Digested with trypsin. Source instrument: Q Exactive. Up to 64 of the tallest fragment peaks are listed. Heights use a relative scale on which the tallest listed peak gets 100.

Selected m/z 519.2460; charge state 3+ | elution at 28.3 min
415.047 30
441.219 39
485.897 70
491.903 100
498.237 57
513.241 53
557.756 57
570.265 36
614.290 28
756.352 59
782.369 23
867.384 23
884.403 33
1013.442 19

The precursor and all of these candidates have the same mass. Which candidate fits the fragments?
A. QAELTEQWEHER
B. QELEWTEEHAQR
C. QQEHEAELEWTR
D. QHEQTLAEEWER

Result: A, QAELTEQWEHER.

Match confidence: 99%
Peaks accounted for: 441.219 y3 | 513.241 precursor-H2O(3+) | 557.756 y8(2+) | 570.265 y4 | 614.290 y9(2+) | 756.352 y5 | 782.369 b7-H2O | 867.384 y6-NH3 | 884.403 y6 | 1013.442 y7